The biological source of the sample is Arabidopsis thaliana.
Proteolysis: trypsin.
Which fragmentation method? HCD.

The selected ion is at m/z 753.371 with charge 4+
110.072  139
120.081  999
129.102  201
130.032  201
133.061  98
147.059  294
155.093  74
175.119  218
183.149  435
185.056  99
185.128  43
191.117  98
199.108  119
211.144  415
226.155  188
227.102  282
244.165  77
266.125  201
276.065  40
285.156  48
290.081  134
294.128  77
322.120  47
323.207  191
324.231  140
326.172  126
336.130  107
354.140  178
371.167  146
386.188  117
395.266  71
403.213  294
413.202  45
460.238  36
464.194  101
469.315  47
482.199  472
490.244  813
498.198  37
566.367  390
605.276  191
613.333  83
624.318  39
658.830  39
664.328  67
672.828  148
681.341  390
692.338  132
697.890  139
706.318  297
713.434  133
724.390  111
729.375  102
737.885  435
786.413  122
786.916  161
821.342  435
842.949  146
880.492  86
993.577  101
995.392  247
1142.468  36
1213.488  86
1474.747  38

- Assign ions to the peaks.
  175.119 [y(1)] | 403.213 [y(3)] | 490.244 [y(4)] | 605.276 [y(5)] | 706.318 [y(6)] | 821.342 [y(7)] | 995.392 [y(8)] | 498.198 [y(8)^2] | 1142.468 [y(9)] | 1213.488 [y(10)] | 354.140 [b(3)] | 482.199 [b(4)] | 692.338 [b(6)] | 624.318 [b(12)^2] | 681.341 [b(13)^2] | 1474.747 [b(14)] | 737.885 [b(14)^2] | 786.413 [b(15)^2] | 842.949 [b(16)^2] | 386.188 [y(3)-17] | 336.130 [b(3)-18] | 464.194 [b(4)-18] | 672.828 [b(13)-17^2] | 729.375 [b(14)-17^2] | 183.149 [PI-28 internal] | 185.128 [AL internal] | 211.144 [PI internal] | 266.125 [HQ internal] | 285.156 [LGN internal] | 290.081 [C[+71.0371]D internal] | 294.128 [FC[+71.0371]-28 internal] | 322.120 [FC[+71.0371] internal] | 395.266 [PIIA internal] | 110.072 [imm. H] | 120.081 [imm. F] | 786.916 [b(15)^2 13C]

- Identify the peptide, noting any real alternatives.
  TDHQPIKEGALGNIPIIAFC[+71.0371]DTDSPMR
Reliability: very likely, 90%